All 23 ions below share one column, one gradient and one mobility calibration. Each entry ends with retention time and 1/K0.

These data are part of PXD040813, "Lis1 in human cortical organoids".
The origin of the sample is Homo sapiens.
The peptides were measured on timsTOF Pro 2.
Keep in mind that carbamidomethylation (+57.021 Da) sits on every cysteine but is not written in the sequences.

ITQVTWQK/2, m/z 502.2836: 23.0 min, 1/K0 0.804
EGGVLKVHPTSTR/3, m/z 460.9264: 11.8 min, 1/K0 0.817
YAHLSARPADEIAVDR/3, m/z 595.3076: 32.7 min, 1/K0 0.809
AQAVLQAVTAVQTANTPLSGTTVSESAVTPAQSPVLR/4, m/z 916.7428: 73.1 min, 1/K0 1.080
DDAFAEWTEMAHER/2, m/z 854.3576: 57.6 min, 1/K0 1.046
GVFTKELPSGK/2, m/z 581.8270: 24.1 min, 1/K0 0.891
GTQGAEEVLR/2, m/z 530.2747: 17.4 min, 1/K0 0.825
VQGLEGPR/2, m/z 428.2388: 13.1 min, 1/K0 0.756
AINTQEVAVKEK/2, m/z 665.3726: 14.3 min, 1/K0 0.952
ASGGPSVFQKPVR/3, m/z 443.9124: 19.7 min, 1/K0 0.727
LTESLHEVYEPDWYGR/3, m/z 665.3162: 52.9 min, 1/K0 0.863
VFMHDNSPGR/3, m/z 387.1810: 10.4 min, 1/K0 0.684
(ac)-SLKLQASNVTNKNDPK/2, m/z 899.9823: 25.7 min, 1/K0 1.064
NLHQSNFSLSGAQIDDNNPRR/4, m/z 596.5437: 33.4 min, 1/K0 0.829
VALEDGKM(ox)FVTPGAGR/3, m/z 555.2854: 36.3 min, 1/K0 0.794
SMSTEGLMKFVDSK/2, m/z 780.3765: 52.6 min, 1/K0 1.047
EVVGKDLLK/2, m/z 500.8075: 24.5 min, 1/K0 0.842
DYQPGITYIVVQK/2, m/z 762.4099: 55.5 min, 1/K0 0.985
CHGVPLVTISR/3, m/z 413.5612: 33.2 min, 1/K0 0.714
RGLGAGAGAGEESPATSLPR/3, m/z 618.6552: 30.3 min, 1/K0 0.841
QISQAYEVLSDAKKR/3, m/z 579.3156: 30.6 min, 1/K0 0.824
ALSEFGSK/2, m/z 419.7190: 15.5 min, 1/K0 0.741
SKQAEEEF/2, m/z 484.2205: 10.3 min, 1/K0 0.762